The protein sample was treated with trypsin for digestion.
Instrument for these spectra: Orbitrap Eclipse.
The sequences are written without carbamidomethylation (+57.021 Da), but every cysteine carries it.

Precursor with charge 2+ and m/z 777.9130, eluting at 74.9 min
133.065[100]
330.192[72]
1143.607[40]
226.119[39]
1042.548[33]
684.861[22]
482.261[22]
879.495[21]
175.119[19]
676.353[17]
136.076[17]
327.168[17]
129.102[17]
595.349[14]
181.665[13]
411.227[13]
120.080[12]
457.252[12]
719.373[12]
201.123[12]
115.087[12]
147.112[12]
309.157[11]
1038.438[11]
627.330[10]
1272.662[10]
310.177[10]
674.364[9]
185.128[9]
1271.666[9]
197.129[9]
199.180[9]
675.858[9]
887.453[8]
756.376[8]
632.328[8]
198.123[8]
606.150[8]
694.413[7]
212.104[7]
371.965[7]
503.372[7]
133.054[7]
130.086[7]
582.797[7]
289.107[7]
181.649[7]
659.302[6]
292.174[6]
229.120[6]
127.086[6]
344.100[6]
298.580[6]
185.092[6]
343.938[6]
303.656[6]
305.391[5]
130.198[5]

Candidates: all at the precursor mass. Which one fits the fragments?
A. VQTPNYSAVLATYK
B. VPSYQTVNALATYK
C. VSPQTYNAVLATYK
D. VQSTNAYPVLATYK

C.

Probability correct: 99%
Assignments: 129.10 y1-H2O, 130.09 y1-NH3, 136.08 Imm-Y, 147.11 y1, 309.16 internal-PQT-H2O, 310.18 y2, 327.17 internal-PQT, 411.23 y3, 482.26 y4, 595.35 y5, 627.33 y11-H2O++, 659.30 b6-NH3, 675.86 y12-H2O++, 676.35 y12-NH3++, 684.86 y12++, 694.41 y6, 719.37 y13-H2O++, 879.50 y8, 1042.55 y9, 1143.61 y10, 1271.67 y11, 1272.66 y11 M+1